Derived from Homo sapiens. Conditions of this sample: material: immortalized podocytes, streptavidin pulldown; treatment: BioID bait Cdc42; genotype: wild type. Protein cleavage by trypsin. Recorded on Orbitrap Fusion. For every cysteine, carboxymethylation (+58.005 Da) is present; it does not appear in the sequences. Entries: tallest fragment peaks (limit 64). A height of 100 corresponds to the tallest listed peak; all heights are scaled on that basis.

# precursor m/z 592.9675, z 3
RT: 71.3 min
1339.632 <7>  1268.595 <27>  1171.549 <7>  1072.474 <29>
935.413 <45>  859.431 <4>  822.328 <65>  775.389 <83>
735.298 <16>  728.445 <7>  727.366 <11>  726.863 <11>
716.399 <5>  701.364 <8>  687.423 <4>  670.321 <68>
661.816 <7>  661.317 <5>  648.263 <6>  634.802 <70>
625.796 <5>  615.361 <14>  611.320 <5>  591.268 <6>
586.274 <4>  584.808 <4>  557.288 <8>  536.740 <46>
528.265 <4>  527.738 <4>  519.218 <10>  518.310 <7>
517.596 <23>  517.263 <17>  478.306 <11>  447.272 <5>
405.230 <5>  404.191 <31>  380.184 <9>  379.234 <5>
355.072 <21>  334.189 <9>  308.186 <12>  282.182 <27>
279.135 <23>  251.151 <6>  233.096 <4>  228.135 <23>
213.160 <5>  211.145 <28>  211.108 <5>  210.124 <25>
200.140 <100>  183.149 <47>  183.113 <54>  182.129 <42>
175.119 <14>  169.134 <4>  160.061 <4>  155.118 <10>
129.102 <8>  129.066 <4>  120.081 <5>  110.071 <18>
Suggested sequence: QVPIAPVHLSSEDGGDR
Est. probability: 99%
Modifications: none | Elemental formula: C75H121N23O27 | Error: +0.3 ppm | Bonds covered: 13 of 16 | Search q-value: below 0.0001 | Order not fixed by the main ion series: Q1-V2, G14-D16
What each peak is: 110.071 (imm(H)); 175.119 (y1); 183.149 (int(PI-CO)); 200.140 (a2); 210.124 (b2-H2O); 211.108 (b2-NH3); 211.145 (int(PI)); 228.135 (b2); 251.151 (int(HL)); 282.182 (int(PIA)); 334.189 (int(PVH)); 379.234 (int(PIAP)); 404.191 (y4); 405.230 (int(APVH)); 447.272 (int(PVHL)); 478.306 (int(PIAPV)); 517.263 (y15^3); 517.596 (y15^3+i); 519.218 (y5); 527.738 (y10-H2O^2); 536.740 (y10^2); 586.274 (y11^2); 615.361 (int(PIAPVH)); 625.796 (y12-H2O^2); 634.802 (y12^2); 648.263 (y6); 661.317 (y13-H2O^2); 661.816 (y13-H2O^2+i); 670.321 (y13^2); 687.423 (b7-H2O); 726.863 (y14^2); 727.366 (y14^2+i); 735.298 (y7); 775.389 (y15^2); 822.328 (y8); 935.413 (y9); 1072.474 (y10); 1171.549 (y11); 1268.595 (y12); 1339.632 (y13)